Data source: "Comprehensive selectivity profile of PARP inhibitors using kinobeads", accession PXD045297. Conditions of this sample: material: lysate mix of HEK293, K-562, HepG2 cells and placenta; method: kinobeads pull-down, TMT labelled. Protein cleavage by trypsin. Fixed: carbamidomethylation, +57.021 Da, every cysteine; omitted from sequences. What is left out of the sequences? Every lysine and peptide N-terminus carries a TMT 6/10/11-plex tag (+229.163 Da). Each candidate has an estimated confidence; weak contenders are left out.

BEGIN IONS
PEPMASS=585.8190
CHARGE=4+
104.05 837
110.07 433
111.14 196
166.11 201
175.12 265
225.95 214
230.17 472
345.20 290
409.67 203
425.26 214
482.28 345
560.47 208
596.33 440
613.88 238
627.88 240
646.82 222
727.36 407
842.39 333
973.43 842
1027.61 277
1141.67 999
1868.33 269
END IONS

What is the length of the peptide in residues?
Residue count: 16.

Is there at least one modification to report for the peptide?
No reportable modification.

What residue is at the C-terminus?
Arginine, R.

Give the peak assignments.
  175.12 y1
  425.26 y3
  482.28 y4
  596.33 y5
  727.36 y6
  842.39 y7
  973.43 y8
  345.20 b1
  1027.61 b5
  1141.67 b6
  627.88 b7++
  104.05 imm M
  110.07 imm H
  230.17 intact tag

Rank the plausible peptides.
DIKPDNILMDMNGHIR
Estimated confidence: high

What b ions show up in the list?
b1, b5, b6 and b7.

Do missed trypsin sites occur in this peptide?
No missed cleavages.